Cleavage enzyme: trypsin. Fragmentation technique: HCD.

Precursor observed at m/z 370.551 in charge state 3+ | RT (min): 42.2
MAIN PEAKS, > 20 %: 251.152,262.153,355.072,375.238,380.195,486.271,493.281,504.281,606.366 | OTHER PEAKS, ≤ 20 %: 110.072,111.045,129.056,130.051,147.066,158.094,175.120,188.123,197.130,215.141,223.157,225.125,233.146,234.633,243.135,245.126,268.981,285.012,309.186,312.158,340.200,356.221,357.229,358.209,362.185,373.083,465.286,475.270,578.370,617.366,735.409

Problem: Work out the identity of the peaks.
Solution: 175.120 = y1 +R | 262.153 = y2 +S | 375.238 = y3 +L | 188.123 = y3^2 | 504.281 = y4 +Q[+0.9840] | 617.366 = y5 +L | 309.186 = y5^2 | 251.152 = b2 +HL | 380.195 = b3 +E | 493.281 = b4 +I | 606.366 = b5 +L | 735.409 = b6 +Q[+0.9840] | 158.094 = y1-NH3 | 245.126 = y2-NH3 | 357.229 = y3-H2O | 358.209 = y3-NH3 | 486.271 = y4-H2O | 362.185 = b3-H2O | 475.270 = b4-H2O | 223.157 = a2 | 465.286 = a4 | 578.370 = a5 | 215.141 = internal-LE-CO | 225.125 = internal-LE-H2O | 243.135 = internal-LE | 356.221 = internal-LEI | 110.072 = imm. H

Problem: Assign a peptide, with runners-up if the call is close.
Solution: {"HLEILQ[+0.9840]LSR": "firm, 99%"}

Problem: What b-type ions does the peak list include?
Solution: b2, b3, b4, b5 and b6.

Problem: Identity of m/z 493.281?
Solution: The peak at m/z 493.281 is assigned to b4, which represents the first 4 residues (HLEI), charge 1+.

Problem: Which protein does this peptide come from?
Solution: Leucine-rich repeat-containing protein 4C (LRRC4C, Q9HCJ2), residues 101 to 109.

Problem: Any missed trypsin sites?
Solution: Count: 0.